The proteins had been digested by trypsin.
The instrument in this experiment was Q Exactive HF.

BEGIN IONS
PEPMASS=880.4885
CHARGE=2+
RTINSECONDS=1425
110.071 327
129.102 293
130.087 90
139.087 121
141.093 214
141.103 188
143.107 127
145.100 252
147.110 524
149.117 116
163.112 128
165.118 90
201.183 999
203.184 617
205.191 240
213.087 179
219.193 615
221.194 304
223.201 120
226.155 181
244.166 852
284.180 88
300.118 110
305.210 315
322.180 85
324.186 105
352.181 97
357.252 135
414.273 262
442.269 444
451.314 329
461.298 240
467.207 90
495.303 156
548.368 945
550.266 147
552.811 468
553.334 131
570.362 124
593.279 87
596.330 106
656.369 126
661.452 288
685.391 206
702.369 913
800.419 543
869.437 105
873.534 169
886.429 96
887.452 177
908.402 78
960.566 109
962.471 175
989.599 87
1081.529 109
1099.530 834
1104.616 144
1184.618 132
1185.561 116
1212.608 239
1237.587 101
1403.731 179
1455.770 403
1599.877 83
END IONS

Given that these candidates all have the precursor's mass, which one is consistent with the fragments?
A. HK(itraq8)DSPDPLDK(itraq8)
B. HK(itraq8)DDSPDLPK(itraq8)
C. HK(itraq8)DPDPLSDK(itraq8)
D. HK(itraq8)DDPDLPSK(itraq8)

The answer is HK(itraq8)DDSPDLPK(itraq8), option B. b and y ions matched: 3 for A, 12 for B, 3 for C and 5 for D.

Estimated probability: 0.99
Peak identities:
110.071: immonium H
300.118: internal DSP
305.210: cleaved tag
451.314: y1
548.368: y2
550.266: b7++
553.334: b2-NH3
570.362: b2
661.452: y3
685.391: b3
800.419: b4
869.437: b5-H2O
873.534: y5
887.452: b5
960.566: y6
1081.529: b7-H2O
1099.530: b7
1184.618: a8
1212.608: b8